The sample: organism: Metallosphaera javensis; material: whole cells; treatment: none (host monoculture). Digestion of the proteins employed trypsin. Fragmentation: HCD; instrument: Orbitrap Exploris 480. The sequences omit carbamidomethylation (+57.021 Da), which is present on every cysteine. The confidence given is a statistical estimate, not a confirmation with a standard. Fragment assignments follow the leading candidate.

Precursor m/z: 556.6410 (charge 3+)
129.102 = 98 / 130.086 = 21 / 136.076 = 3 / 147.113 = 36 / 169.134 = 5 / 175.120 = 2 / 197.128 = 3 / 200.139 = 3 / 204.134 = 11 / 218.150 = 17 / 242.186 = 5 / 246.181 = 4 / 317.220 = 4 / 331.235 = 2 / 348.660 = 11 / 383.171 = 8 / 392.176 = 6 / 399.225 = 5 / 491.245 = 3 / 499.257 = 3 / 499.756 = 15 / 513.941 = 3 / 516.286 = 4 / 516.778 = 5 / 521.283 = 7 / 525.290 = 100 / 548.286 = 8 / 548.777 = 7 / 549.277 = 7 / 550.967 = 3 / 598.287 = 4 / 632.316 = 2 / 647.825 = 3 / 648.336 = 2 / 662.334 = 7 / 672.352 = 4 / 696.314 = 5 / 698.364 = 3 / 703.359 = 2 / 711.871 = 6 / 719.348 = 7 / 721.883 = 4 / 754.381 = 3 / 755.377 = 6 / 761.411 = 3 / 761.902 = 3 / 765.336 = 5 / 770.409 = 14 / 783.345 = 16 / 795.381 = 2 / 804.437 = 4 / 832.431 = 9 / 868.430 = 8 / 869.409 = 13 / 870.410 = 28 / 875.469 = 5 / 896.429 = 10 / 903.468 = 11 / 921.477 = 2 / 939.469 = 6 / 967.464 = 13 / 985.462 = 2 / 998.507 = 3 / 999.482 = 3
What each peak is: y1 +K at 147.11, y2 +V at 246.18, y11^2+ at 672.35, y12^2+ +V at 721.88, y13^2+ +P at 770.41, y13^3+ at 513.94, b11^2+ at 662.33, b12^2+ +V at 711.87, b13^2+ +V at 761.41, y1-18 at 129.10, y1-17 at 130.09, y13-17^2+ at 761.90, b12-17^2+ at 703.36, parent-17^3+ at 550.97
First choice: KPVNDENQRLEVVK (90%)
PTMs: none
Calculated monoisotopic mass: 1666.9002 Da
Precursor error: +0.6 ppm
Backbone bonds with an ion: 6 of 13
Measured neutral mass: 1666.901 Da